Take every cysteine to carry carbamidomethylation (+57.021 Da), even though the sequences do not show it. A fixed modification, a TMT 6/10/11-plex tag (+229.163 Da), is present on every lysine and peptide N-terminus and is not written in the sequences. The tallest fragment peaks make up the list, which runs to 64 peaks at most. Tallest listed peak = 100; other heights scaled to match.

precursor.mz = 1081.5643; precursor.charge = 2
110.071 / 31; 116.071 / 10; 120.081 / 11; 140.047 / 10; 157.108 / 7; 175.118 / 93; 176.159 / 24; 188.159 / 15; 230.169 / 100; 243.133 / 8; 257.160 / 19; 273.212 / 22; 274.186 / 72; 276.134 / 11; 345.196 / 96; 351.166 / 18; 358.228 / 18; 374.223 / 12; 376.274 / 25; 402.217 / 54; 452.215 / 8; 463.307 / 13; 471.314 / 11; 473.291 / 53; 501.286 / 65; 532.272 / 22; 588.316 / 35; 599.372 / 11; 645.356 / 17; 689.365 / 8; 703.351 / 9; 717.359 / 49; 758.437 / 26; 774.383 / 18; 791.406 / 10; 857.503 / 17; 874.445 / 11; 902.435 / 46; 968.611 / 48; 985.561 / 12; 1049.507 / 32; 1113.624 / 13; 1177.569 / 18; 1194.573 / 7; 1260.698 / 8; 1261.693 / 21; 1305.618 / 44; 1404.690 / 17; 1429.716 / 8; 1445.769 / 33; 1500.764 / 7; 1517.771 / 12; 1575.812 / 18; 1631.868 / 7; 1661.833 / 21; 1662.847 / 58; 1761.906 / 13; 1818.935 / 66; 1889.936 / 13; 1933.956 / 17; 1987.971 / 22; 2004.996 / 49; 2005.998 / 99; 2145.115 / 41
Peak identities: 175.118 is y1+ +R; 274.186 is y2+ +V; 532.272 is y4+ +EE; 645.356 is y5+ +L; 758.437 is y6+ +L; 857.503 is y7+ +V; 985.561 is y8+ +Q; 1113.624 is y9+ +Q; 1260.698 is y10+ +F; 1445.769 is y12+ +GQ; 1661.833 is y14+ +SE; 345.196 is b1+ +D; 402.217 is b2+ +G; 501.286 is b3+ +V; 588.316 is b4+ +S; 717.359 is b5+ +E; 774.383 is b6+ +G; 902.435 is b7+ +Q; 1049.507 is b8+ +F; 1177.569 is b9+ +Q; 1305.618 is b10+ +Q; 1404.690 is b11+ +V; 1517.771 is b12+ +L; 157.108 is y1-H2O+; 257.160 is y2-NH3+; 1500.764 is b12-NH3+; 374.223 is a2+; 473.291 is a3+; 689.365 is a5+; 874.445 is a7+; 243.133 is int. LE; 276.134 is int. QF; 120.081 is imm F; 230.169 is intact tag
Sequence: DGVSEGQFQQVLLEEVR
Estimated probability: 99%
Molecular formula: C91[13C]4H153N24[15N]O32
Monoisotopic mass: 2161.1218 Da
Mass error: -3.6 ppm
Matched intensity: 60%
Backbone bonds with an ion: 15 of 16
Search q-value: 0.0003
From protein: Argonaute 2 (U3MH35)
Position in protein: 914-930
Residues the ladder does not order: none

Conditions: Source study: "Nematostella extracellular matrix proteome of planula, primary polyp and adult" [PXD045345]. Derived from Nematostella vectensis. Sample details: material: decellularized mesoglea (extracellular matrix). Proteins were digested with trypsin. Recorded on Q Exactive.